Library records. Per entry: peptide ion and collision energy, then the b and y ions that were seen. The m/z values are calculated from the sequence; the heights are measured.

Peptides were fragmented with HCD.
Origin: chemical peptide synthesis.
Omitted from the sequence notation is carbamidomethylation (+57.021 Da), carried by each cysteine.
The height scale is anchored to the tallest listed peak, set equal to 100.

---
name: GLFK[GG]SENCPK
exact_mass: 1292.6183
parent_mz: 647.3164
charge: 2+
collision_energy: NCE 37
mz: [147.113, 171.113, 244.166, 318.181, 404.196, 488.729, 518.239, 560.319, 562.264, 734.314, 976.452, 1123.520]
h: [8.0, 8.0, 40.0, 4.0, 19.0, 6.0, 21.0, 2.0, 5.0, 100.0, 24.0, 12.0]
ann: ["y(1)", "b(2)", "y(2)", "b(3)", "y(3)", "y(7)^2", "y(4)", "b(4)", "y(8)^2", "y(6)", "y(7)", "y(8)"]

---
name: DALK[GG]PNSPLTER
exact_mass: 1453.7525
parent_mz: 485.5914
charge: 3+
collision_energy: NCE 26
mz: [175.119, 187.071, 300.155, 304.162, 308.177, 351.693, 405.209, 420.714, 457.241, 469.241, 518.293, 542.293, 576.306, 578.309, 615.346, 634.852, 702.378, 753.389, 816.421, 840.421, 913.474]
h: [7.0, 47.0, 14.0, 5.0, 69.0, 8.0, 35.0, 5.0, 53.0, 4.0, 33.0, 24.0, 7.0, 83.0, 100.0, 21.0, 24.0, 7.0, 12.0, 15.0, 64.0]
ann: ["y(1)", "b(2)", "b(3)", "y(2)", "y(5)^2", "y(6)^2", "y(3)", "b(7)^2", "y(8)^2", "b(8)^2", "y(4)", "b(4)", "b(10)^2", "y(9)^2", "y(5)", "y(10)^2", "y(6)", "b(6)", "y(7)", "b(7)", "y(8)"]

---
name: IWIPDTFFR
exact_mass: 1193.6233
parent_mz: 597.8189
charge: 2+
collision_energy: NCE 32
mz: [175.119, 300.171, 391.695, 413.255, 448.237, 570.303, 685.330, 782.383, 895.467, 1081.547]
h: [5.0, 69.0, 8.0, 2.0, 2.0, 22.0, 4.0, 100.0, 33.0, 4.0]
ann: ["y(1)", "b(2)", "y(6)^2", "b(3)", "y(7)^2", "y(4)", "y(5)", "y(6)", "y(7)", "y(8)"]

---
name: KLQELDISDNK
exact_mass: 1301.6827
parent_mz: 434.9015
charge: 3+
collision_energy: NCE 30
mz: [147.113, 232.111, 242.186, 250.147, 261.156, 288.653, 370.245, 376.183, 463.215, 467.230, 499.287, 521.774, 576.299, 612.372, 691.326, 727.398, 840.483]
h: [26.0, 4.0, 8.0, 1.0, 46.0, 5.0, 13.0, 18.0, 100.0, 10.0, 46.0, 1.0, 31.0, 10.0, 30.0, 59.0, 2.0]
ann: ["y(1)", "y(4)^2", "b(2)", "b(4)^2", "y(2)", "y(5)^2", "b(3)", "y(3)", "y(4)", "y(8)^2", "b(4)", "b(9)^2", "y(5)", "b(5)", "y(6)", "b(6)", "b(7)"]

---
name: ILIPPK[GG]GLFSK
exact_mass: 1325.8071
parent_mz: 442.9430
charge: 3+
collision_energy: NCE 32
mz: [147.113, 227.175, 234.145, 340.259, 381.213, 397.232, 445.758, 494.285, 550.827, 551.319, 607.369, 793.457, 890.509, 987.562]
h: [8.0, 38.0, 12.0, 2.0, 6.0, 1.0, 16.0, 100.0, 2.0, 12.0, 6.0, 3.0, 24.0, 12.0]
ann: ["y(1)", "b(2)", "y(2)", "b(3)", "y(3)", "y(6)^2", "y(7)^2", "y(8)^2", "y(9)^2", "y(5)", "y(10)^2", "y(6)", "y(7)", "y(8)"]

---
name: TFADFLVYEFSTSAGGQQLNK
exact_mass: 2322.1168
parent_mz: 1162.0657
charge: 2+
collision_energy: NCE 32
mz: [147.113, 249.123, 261.156, 320.160, 374.240, 435.187, 502.298, 582.256, 630.357, 687.378, 695.340, 744.400, 794.408, 902.469, 1003.517, 1090.549, 1237.617, 1529.723, 1628.792]
h: [6.0, 38.0, 72.0, 9.0, 14.0, 61.0, 32.0, 37.0, 9.0, 27.0, 60.0, 91.0, 34.0, 61.0, 35.0, 75.0, 86.0, 100.0, 29.0]
ann: ["y(1)", "b(2)", "y(2)", "b(3)", "y(3)", "b(4)", "y(4)", "b(5)", "y(5)", "y(6)", "b(6)", "y(7)", "b(7)", "y(9)", "y(10)", "y(11)", "y(12)", "y(14)", "y(15)"]

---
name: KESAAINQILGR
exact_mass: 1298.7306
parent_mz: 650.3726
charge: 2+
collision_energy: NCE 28
mz: [175.119, 232.140, 258.145, 345.177, 345.224, 416.214, 458.309, 487.251, 586.367, 600.335, 700.410, 813.494, 884.531, 955.568, 1042.600, 1068.605, 1171.643]
h: [12.0, 15.0, 15.0, 6.0, 11.0, 7.0, 7.0, 13.0, 8.0, 17.0, 50.0, 32.0, 30.0, 22.0, 100.0, 8.0, 46.0]
ann: ["y(1)", "y(2)", "b(2)", "b(3)", "y(3)", "b(4)", "y(4)", "b(5)", "y(5)", "b(6)", "y(6)", "y(7)", "y(8)", "y(9)", "y(10)", "b(10)", "y(11)"]

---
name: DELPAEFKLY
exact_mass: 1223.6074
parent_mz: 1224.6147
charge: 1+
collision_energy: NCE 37
mz: [245.077, 295.165, 358.161, 423.260, 455.214, 526.251, 570.329, 655.293, 1043.541]
h: [100.0, 4.4, 26.7, 13.3, 11.1, 6.7, 2.2, 6.7, 2.2]
ann: ["b(2)", "y(2)", "b(3)", "y(3)", "b(4)", "b(5)", "y(4)", "b(6)", "b(9)"]

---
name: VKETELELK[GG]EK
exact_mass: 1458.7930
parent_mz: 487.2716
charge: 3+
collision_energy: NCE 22
mz: [147.113, 228.171, 259.650, 276.155, 294.155, 316.192, 350.697, 357.213, 380.714, 415.219, 437.256, 458.261, 471.761, 501.777, 518.293, 552.301, 587.304, 592.830, 616.822, 631.377, 657.351, 680.870, 700.388, 760.420, 829.430, 873.504, 942.514, 1002.547]
h: [7.0, 7.0, 2.0, 25.0, 7.0, 24.0, 16.0, 3.0, 9.0, 31.0, 16.0, 4.0, 8.0, 1.0, 79.0, 3.0, 51.0, 15.0, 13.0, 100.0, 5.0, 18.0, 37.0, 52.0, 50.0, 8.0, 6.0, 2.0]
ann: ["y(1)", "b(2)", "y(3)^2", "y(2)", "b(5)^2", "y(4)^2", "b(6)^2", "b(3)", "y(5)^2", "b(7)^2", "y(6)^2", "b(4)", "b(8)^2", "y(7)^2", "y(3)", "y(8)^2", "b(5)", "b(9)^2", "y(9)^2", "y(4)", "b(10)^2", "y(10)^2", "b(6)", "y(5)", "b(7)", "y(6)", "b(8)", "y(7)"]

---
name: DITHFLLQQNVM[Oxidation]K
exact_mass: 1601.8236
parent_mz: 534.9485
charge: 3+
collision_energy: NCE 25
mz: [147.113, 229.118, 294.148, 307.650, 318.163, 364.192, 382.192, 393.217, 420.734, 438.734, 467.225, 484.764, 507.260, 548.793, 605.814, 614.293, 635.318, 637.340, 655.349, 687.864, 727.377, 763.377, 840.461, 876.461, 968.520, 989.545, 1096.579, 1136.613, 1210.621]
h: [10.0, 9.0, 14.0, 1.0, 5.0, 9.0, 11.0, 10.0, 16.0, 10.0, 4.0, 11.0, 30.0, 4.0, 4.0, 27.0, 55.0, 3.0, 5.0, 33.0, 100.0, 34.0, 46.0, 7.0, 11.0, 2.0, 1.0, 3.0, 1.0]
ann: ["y(1)", "b(2)", "y(2)", "b(5)^2", "y(5)^2", "b(6)^2", "y(6)^2", "y(3)", "b(7)^2", "y(7)^2", "b(4)", "b(8)^2", "y(4)", "b(9)^2", "b(10)^2", "b(5)", "y(5)", "y(10)^2", "b(11)^2", "y(11)^2", "b(6)", "y(6)", "b(7)", "y(7)", "b(8)", "y(8)", "b(9)", "y(9)", "b(10)"]

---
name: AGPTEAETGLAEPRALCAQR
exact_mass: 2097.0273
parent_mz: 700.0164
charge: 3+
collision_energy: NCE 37
mz: [129.066, 175.119, 226.119, 327.166, 486.264, 527.246, 534.245, 586.304, 642.846, 647.329, 671.356, 718.366, 721.880, 786.402, 821.920, 886.441, 936.965, 971.520, 985.492]
h: [4.0, 18.0, 10.0, 4.0, 61.0, 3.0, 4.0, 12.0, 5.0, 4.0, 29.0, 7.0, 60.0, 46.0, 100.0, 67.0, 62.0, 3.0, 4.0]
ann: ["b(2)", "y(1)", "b(3)", "b(4)", "y(8)^2", "b(6)", "y(4)", "y(10)^2", "y(11)^2", "y(5)", "y(12)^2", "y(6)", "y(13)^2", "y(14)^2", "y(15)^2", "y(16)^2", "y(17)^2", "y(8)", "y(18)^2"]